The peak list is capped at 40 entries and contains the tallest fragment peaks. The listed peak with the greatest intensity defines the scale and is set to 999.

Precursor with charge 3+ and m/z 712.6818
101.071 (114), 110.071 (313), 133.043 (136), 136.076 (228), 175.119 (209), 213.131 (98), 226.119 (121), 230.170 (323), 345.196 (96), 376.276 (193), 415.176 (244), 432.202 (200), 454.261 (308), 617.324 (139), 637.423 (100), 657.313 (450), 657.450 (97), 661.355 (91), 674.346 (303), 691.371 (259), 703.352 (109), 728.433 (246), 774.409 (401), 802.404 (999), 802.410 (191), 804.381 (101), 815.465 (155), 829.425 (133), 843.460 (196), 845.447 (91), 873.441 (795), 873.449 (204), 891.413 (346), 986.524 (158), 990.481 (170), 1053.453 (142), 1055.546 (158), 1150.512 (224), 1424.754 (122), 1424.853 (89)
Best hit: [+229.1629]-SHYGQALC[+57.0215]VSFPQPC[+57.0215]R, 99%
Calculated mass: 2135.0244 Da; Mass error: -0.4 ppm; Share of listed intensity explained: 70%; Cleavages seen: 12 of 15; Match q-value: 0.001; Peptide ends: one end was not made by the enzyme; Residues whose order the peaks leave open: S1-H2, P12-Q13, P14-C15
Annotation:
ion	m/z
y(1)	175.119
y(3)	432.202
y(5)	657.313
y(6)	804.381
y(7)	891.413
y(8)	990.481
y(9)	1150.512
b(2)	454.261
b(3)	617.324
b(4)	674.346
b(5)	802.404
b(6)	873.441
b(7)	986.524
y(3)-NH3	415.176
a(5)	774.409
a(6)	845.447
int. PQ	226.119
imm Q	101.071
imm H	110.071
imm C(cam)	133.043
imm Y	136.076
tag ion	230.170

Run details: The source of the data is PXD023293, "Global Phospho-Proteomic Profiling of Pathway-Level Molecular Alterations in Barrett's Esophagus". Sample species: Homo sapiens. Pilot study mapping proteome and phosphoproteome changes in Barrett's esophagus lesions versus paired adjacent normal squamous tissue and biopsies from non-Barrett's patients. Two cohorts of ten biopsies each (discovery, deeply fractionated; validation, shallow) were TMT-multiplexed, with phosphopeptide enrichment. The sample: material: esophageal biopsy; multiplexed: Barrett's esophagus, paired adjacent normal and non-Barrett's control biopsies. Digestion was done with trypsin. These spectra were measured on Q Exactive HF-X. The peak lists were processed by MaxQuant, which moves fragments of known charge to their 1+ m/z.